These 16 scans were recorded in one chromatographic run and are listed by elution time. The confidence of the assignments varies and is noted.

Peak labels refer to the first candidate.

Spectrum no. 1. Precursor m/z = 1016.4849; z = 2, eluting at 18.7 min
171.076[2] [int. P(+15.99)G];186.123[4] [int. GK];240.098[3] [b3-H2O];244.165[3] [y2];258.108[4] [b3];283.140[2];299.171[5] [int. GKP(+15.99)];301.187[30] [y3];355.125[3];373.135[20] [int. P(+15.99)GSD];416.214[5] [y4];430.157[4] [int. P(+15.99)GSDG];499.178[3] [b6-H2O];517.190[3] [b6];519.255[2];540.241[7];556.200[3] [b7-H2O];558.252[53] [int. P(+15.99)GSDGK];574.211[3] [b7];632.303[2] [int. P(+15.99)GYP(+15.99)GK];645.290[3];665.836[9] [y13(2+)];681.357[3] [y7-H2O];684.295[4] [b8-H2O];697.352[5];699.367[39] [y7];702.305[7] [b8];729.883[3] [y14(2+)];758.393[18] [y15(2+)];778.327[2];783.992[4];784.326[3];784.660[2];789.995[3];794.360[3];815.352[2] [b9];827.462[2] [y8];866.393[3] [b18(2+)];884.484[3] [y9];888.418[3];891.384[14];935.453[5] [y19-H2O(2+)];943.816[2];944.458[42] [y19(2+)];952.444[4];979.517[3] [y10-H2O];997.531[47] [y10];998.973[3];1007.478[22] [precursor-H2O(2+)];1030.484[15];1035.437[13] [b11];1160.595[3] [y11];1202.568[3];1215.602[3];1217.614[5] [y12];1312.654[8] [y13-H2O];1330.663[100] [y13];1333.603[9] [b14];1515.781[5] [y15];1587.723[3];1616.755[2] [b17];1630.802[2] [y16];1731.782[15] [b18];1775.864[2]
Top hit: GSP(+15.99)GSDGKP(+15.99)GYP(+15.99)GKP(+15.99)GLDGPK
Conf.: medium, 75%
Alternatives: none in contention

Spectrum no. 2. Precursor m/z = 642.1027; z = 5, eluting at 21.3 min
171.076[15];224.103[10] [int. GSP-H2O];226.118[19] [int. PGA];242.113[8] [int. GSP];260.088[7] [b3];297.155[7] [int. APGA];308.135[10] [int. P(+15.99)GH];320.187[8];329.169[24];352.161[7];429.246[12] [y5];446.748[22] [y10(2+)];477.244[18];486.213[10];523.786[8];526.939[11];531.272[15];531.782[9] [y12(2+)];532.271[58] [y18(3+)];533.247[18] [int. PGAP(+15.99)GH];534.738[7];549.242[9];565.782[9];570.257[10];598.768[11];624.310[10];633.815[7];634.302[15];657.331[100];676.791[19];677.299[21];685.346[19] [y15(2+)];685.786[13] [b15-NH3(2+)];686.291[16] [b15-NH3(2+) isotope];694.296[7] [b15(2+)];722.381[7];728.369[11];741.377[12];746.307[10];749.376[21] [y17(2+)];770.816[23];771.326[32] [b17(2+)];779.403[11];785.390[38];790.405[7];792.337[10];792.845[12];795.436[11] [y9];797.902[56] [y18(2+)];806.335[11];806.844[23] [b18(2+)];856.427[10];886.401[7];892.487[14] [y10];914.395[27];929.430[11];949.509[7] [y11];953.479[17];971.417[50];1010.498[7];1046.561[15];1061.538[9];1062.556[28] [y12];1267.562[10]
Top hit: DGSP(+15.99)GGKGDRGENGSPGAPGAP(+15.99)GHP(+15.99)GPP(+15.99)GPVGPAGK
Conf.: very low, 15%
Alternatives: DGSPGGKGDRGENGSP(+15.99)GAPGAP(+15.99)GHP(+15.99)GPP(+15.99)GPVGPAGK (very low, 15%)
Localization is not certain.

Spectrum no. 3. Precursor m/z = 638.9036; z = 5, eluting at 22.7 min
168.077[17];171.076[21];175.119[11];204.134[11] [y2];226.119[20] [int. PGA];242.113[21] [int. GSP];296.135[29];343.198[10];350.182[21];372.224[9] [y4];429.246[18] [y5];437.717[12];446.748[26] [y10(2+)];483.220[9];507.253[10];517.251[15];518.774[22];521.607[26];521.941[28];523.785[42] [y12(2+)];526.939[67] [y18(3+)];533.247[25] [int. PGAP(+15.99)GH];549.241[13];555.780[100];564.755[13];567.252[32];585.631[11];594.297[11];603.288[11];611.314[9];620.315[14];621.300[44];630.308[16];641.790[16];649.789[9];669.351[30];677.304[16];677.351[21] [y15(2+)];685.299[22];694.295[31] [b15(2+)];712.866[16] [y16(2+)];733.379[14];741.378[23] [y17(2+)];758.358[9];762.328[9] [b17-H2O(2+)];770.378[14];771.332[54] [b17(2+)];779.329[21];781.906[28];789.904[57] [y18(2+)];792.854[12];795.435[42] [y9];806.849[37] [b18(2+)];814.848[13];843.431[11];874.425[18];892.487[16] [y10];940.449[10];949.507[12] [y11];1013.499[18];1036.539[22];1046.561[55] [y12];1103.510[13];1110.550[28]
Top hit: DGSP(+15.99)GGKGDRGENGSPGAPGAP(+15.99)GHPGPP(+15.99)GPVGPAGK
Conf.: very low, 20%
Alternatives: DGSP(+15.99)GGKGDRGENGSPGAP(+15.99)GAPGHPGPP(+15.99)GPVGPAGK (very low, 10%)
Localization is not certain.

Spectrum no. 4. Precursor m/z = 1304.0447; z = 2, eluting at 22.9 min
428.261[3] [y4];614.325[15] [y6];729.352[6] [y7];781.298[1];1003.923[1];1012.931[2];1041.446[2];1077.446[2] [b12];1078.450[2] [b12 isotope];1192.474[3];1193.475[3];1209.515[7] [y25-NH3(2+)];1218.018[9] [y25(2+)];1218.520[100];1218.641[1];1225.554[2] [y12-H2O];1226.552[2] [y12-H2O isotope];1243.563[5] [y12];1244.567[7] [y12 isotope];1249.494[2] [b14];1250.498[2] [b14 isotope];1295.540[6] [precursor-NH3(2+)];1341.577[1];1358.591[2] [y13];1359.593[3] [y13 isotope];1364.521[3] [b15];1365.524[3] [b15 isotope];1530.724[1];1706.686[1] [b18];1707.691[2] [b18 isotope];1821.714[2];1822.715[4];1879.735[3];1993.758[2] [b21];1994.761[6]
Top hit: GDP(+15.99)GP(+15.99)SGPP(+15.99)GPP(+15.99)GDDGERGDDGEVGPR
Conf.: very low, 10%
Alternatives: GDP(+15.99)GPSGP(+15.99)P(+15.99)GPP(+15.99)GDDGERGDDGEVGPR (very low, 10%); GDP(+15.99)GPSGPP(+15.99)GP(+15.99)P(+15.99)GDDGERGDDGEVGPR (very low, 10%)
Localization is not certain.

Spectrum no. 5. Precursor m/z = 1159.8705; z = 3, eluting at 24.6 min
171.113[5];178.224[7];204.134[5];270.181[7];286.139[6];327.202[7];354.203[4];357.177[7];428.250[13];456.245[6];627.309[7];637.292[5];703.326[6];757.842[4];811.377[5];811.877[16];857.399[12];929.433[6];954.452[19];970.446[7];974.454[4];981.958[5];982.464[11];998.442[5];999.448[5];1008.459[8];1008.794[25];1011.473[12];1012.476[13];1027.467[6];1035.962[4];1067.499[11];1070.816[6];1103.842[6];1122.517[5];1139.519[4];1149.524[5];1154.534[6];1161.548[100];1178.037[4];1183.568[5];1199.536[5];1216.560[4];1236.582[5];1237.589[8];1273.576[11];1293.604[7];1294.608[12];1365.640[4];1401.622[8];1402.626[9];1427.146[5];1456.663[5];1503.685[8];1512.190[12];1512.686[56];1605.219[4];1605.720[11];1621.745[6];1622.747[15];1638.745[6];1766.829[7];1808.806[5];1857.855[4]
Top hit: no peptide assigned

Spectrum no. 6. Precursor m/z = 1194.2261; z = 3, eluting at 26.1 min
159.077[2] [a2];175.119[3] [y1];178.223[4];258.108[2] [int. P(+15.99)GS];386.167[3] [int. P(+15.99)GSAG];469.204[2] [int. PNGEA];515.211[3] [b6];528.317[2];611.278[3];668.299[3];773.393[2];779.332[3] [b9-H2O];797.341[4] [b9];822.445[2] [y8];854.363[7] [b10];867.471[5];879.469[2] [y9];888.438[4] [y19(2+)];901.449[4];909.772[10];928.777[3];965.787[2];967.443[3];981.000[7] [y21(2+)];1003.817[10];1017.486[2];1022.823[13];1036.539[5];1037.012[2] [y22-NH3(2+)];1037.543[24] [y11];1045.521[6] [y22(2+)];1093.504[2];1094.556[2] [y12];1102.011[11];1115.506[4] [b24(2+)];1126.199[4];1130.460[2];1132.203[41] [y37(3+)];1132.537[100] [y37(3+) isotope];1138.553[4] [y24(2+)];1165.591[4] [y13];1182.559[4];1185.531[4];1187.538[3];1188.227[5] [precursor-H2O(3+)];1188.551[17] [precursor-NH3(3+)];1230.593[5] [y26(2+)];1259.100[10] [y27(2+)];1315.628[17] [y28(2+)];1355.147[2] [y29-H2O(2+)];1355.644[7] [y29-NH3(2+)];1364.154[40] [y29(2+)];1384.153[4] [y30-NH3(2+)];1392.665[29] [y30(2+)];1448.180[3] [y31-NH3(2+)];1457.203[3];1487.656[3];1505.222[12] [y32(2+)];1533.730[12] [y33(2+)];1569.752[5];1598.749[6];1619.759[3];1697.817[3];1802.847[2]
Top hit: GEP(+15.99)GSAGPQGPP(+15.99)GPSGEEGKRGPNGEAGSAGPP(+15.99)GP(+15.99)PGLR
Conf.: very low, 20%
Alternatives: GEP(+15.99)GSAGPQGPP(+15.99)GPSGEEGKRGPNGEAGSAGP(+15.99)P(+15.99)GPPGLR (very low, 20%); GEP(+15.99)GSAGPQGPP(+15.99)GPSGEEGKRGPNGEAGSAGP(+15.99)PGPP(+15.99)GLR (very low, 20%); GEP(+15.99)GSAGPQGPP(+15.99)GPSGEEGKRGPNGEAGSAGPPGP(+15.99)P(+15.99)GLR (very low, 20%)
Localization is not certain.

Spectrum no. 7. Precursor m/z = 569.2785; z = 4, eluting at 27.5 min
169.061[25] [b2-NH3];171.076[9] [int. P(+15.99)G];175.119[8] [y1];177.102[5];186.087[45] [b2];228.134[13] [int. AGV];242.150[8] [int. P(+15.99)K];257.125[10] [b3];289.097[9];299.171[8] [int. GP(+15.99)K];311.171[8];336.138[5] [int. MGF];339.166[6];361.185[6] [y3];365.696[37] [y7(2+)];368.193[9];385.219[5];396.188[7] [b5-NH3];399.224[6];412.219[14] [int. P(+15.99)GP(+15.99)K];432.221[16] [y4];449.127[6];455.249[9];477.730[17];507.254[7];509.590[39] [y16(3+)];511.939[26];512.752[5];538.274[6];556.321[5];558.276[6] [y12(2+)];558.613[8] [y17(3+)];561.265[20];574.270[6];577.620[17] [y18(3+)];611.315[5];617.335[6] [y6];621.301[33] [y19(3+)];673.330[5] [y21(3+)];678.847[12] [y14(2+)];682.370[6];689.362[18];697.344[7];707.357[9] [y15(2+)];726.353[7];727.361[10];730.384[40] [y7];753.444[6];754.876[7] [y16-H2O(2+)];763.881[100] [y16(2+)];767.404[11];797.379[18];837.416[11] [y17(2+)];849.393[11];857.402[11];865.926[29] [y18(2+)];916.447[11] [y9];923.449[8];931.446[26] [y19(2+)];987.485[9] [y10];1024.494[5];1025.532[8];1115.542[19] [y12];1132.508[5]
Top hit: GQAGVMGFP(+15.99)GP(+15.99)KGAAGEP(+15.99)GKAGER
Conf.: medium, 75%
Alternatives: none in contention

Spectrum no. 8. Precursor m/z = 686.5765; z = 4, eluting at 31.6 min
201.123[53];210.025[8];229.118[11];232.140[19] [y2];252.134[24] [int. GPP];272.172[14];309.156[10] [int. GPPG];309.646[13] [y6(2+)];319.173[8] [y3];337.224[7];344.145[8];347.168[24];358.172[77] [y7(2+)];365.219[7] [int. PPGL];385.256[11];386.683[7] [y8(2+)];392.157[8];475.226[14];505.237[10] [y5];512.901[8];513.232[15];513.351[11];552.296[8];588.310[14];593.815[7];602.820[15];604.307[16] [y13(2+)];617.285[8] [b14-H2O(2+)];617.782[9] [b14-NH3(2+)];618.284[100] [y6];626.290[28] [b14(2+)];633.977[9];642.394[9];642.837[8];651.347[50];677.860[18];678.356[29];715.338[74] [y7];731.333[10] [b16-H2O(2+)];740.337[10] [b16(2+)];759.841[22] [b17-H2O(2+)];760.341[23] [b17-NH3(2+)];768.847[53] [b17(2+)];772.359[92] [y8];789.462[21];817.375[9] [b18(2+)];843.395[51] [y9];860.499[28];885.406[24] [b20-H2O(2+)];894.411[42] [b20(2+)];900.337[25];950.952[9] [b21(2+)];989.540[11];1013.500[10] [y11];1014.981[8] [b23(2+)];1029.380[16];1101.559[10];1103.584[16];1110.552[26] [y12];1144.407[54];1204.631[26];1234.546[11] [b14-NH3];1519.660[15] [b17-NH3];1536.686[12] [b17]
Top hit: QGPSGASGERGPP(+15.99)GPMGPPGLAGPP(+15.99)GESGR
Conf.: very low, 35%
Alternatives: none in contention

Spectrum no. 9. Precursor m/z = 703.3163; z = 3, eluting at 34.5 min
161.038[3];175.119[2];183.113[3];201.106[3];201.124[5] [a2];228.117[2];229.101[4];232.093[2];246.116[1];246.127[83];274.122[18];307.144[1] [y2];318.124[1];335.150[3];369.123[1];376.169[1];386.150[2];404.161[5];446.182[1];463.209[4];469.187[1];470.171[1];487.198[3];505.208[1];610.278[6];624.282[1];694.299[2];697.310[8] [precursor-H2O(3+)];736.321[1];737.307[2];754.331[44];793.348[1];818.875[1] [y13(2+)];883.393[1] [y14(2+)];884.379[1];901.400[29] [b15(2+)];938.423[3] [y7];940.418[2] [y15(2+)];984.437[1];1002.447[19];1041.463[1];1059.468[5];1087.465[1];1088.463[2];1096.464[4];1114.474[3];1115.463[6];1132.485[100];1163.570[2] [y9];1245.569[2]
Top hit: DLNEC(+57.02)NQAPKPC(+57.02)NFIC(+57.02)K
Conf.: fairly high, 85%
Alternatives: none in contention
Residues whose order the peaks leave open: D1-L2, C5-A8, P9-K10, P11-I15, C16-K17

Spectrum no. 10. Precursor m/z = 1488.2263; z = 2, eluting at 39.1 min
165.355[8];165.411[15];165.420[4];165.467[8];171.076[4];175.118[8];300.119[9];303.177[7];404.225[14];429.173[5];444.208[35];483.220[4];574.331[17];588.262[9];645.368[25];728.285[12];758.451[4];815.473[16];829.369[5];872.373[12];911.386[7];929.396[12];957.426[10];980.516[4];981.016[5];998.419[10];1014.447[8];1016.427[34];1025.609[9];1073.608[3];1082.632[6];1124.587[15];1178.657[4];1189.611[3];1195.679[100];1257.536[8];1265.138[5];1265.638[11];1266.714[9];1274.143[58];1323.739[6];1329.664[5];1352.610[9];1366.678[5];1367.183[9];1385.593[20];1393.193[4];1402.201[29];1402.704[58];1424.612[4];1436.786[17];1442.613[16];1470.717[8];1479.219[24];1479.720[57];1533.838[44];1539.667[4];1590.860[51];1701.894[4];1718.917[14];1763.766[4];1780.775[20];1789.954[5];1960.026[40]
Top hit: unknown

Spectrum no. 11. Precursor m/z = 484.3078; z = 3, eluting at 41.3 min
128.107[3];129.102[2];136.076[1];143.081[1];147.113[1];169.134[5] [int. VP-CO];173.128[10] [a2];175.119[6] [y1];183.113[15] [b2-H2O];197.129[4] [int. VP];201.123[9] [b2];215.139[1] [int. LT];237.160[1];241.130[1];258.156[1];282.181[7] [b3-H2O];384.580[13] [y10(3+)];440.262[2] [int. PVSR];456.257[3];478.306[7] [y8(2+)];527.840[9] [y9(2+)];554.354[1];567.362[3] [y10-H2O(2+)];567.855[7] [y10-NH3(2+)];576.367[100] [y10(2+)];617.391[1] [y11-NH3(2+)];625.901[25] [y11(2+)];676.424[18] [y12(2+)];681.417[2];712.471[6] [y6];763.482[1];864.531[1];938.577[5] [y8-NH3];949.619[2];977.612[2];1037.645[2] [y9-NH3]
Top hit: VTVPVSRPILTLR
Conf.: high, 99%
Alternatives: none in contention
Residues whose order the peaks leave open: S6-R7, P8-L12

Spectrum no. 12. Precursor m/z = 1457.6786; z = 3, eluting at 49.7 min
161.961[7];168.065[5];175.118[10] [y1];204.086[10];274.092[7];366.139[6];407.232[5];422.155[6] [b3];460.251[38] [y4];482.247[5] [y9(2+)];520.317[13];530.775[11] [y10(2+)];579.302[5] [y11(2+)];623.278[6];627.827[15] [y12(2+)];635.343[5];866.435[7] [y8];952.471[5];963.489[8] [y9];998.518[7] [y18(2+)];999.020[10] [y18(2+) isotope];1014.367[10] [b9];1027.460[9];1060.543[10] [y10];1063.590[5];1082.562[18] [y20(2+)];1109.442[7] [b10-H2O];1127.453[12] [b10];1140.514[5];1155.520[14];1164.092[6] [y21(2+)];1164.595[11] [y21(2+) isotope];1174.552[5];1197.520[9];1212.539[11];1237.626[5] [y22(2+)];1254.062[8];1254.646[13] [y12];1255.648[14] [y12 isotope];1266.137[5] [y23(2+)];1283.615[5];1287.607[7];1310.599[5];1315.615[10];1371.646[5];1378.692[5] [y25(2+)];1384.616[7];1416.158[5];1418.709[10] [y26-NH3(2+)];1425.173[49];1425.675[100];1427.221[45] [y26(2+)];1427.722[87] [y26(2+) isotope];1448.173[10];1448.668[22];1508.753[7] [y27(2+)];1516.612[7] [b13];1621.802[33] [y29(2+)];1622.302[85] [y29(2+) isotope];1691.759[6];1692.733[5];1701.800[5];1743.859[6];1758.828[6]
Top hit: YEEYGGGEELPEYPPQGFYPAPERPYVPPPPPPPDGLDR picked at isotope +2
Conf.: fairly high, 85%
Alternatives: none in contention
Residues whose order the peaks leave open: Y1-E3, Y4-E9, P11-E12, P15-Q16, P20-A21, P22-V27, P32-D35, G36-D38

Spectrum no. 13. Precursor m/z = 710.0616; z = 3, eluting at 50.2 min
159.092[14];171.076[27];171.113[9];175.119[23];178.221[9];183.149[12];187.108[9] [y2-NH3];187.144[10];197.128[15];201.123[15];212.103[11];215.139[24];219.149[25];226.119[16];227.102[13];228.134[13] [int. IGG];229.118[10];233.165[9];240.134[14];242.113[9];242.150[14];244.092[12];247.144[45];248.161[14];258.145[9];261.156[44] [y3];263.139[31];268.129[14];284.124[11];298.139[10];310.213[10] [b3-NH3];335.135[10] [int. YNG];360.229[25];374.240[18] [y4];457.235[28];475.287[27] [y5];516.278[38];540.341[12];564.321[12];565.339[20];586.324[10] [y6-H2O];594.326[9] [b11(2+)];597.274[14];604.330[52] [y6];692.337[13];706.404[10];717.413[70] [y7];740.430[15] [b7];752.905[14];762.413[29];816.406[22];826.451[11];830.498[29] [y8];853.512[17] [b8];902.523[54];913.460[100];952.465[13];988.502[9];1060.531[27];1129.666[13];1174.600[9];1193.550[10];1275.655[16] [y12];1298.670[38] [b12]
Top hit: VKVGLNELYNGQ(-17.03)ILETIGGK
Conf.: medium, 65%
Alternatives: VKVGLNELYN(-17.03)GQILETIGGK (very low, 10%)
Localization is not certain.

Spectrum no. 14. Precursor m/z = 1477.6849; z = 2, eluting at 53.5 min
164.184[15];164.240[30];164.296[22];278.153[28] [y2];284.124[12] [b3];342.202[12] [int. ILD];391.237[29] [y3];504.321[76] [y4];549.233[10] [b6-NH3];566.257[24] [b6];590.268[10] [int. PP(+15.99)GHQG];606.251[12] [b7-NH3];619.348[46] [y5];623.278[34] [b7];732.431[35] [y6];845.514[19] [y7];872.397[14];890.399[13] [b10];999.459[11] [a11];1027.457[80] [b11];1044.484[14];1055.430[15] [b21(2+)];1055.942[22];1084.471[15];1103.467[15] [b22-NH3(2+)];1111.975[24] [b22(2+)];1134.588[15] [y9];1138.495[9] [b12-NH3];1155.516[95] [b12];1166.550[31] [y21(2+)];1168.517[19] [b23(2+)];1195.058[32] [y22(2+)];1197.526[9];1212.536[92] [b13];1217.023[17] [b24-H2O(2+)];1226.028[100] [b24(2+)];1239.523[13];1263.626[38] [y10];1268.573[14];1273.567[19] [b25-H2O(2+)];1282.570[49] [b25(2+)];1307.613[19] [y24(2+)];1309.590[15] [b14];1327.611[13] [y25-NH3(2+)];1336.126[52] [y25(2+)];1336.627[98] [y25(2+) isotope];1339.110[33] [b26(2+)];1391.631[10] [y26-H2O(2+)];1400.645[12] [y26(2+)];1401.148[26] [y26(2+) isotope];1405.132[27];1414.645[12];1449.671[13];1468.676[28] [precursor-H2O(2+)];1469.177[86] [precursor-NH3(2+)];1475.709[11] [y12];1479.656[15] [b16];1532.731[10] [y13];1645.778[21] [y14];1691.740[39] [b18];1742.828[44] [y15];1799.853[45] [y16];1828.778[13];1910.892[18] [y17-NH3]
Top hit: GPEGPQGPP(+15.99)GHQGPP(+15.99)GPDEC(+57.02)EILDIIMK
Conf.: medium, 70%
Alternatives: none in contention

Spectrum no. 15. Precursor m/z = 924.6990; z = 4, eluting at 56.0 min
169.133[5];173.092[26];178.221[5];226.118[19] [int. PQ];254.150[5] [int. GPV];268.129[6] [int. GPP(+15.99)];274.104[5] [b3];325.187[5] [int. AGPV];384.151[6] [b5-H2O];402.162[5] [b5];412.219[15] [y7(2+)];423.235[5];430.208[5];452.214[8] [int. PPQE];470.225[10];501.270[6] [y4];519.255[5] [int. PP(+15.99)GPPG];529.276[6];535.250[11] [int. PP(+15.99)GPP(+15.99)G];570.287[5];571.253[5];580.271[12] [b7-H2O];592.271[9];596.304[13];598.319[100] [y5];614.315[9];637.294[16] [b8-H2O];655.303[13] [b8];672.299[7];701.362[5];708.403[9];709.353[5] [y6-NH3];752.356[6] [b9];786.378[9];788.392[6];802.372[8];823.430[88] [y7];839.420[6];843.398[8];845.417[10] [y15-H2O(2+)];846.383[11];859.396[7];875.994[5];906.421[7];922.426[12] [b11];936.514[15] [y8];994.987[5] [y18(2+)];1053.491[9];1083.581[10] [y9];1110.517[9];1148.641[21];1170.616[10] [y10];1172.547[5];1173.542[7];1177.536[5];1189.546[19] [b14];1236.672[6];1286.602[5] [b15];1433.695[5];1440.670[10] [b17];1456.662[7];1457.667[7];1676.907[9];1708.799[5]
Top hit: TGDAGPVGPP(+15.99)GPP(+15.99)GPPGPP(+15.99)GPPSAGFDFSFLPQPPQEK
Conf.: very low, 20%
Alternatives: TGDAGPVGPP(+15.99)GPP(+15.99)GPP(+15.99)GPPGPPSAGFDFSFLPQPPQEK (very low, 15%)
Localization is not certain.

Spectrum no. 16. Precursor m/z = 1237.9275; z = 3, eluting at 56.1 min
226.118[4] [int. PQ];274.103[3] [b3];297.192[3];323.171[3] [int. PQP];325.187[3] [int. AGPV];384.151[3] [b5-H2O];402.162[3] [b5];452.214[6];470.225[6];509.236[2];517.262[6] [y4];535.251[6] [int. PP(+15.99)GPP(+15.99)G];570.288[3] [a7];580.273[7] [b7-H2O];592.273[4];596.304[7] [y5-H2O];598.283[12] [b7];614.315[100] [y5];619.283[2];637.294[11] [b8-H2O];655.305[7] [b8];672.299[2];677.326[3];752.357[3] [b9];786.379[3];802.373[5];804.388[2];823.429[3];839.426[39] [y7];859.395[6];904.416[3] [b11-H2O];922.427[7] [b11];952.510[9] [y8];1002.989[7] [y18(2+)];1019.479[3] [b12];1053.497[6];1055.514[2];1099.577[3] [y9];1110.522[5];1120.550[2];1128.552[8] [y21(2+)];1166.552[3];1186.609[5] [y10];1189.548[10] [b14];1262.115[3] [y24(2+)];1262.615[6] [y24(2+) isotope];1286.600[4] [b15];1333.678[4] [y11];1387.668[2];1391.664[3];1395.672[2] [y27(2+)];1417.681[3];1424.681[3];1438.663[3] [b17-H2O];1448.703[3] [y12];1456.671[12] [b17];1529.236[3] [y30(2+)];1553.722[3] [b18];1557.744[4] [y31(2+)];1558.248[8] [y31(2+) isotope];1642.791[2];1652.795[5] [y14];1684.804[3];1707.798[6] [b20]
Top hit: TGDAGPVGPP(+15.99)GPP(+15.99)GPP(+15.99)GPPGPPSAGFDFSFLPQPP(+15.99)QEK
Conf.: medium, 70%
Alternatives: none in contention

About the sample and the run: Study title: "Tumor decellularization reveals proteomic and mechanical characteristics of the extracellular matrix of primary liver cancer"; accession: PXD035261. The sample was obtained from Homo sapiens. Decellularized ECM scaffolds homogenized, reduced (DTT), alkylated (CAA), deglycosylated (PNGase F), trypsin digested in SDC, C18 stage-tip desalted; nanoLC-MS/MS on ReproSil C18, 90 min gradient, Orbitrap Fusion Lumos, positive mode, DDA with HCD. Proteins were cut into peptides with trypsin. Fragmentation by HCD; spectra measured on Orbitrap Fusion Lumos.